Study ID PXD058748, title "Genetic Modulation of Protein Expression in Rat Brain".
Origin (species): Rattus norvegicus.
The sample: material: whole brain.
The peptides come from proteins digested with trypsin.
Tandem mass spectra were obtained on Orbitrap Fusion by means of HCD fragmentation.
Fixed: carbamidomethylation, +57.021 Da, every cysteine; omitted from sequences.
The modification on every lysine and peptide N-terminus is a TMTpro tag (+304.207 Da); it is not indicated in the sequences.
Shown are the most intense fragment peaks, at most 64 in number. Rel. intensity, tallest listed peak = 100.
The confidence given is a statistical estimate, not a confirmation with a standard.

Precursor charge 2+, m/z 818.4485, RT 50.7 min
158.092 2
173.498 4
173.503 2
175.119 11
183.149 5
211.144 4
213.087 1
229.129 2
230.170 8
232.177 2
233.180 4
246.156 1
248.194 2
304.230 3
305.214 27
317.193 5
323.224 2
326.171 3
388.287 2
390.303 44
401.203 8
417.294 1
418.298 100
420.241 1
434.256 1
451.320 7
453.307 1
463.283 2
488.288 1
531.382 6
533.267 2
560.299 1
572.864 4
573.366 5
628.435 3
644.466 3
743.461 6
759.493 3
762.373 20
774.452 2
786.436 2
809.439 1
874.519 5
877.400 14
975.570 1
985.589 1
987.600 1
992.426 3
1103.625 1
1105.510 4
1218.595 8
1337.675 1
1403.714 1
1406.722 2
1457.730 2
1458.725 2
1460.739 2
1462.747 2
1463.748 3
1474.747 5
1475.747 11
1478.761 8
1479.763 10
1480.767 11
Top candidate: ILLDDTQSEAAR, secure
Modifications: only the fixed ones | Calculated mass: 1634.8800 Da | Mass error: +1.5 ppm | Explained intensity: 64% | Backbone bonds with an ion: 10 of 11 | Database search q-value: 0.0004 | From protein: Golgin B1 (Golgb1, G3V6A8) | Precursor neutral mass: 1634.882 Da | Order not shown by the fragments: S8-E9
Peaks accounted for:
ion	m/z
y1-NH3	158.092
y1	175.119
y2-NH3	229.129
y2	246.156
intact tag	305.214
y3	317.193
a1	390.303
b1	418.298
b2	531.382
y5	533.267
b3	644.466
b4	759.493
y7	762.373
precursor-H2O(2+)	809.439
b5	874.519
y8	877.400
b6	975.570
y9	992.426
b7	1103.625
y10	1105.510
y11	1218.595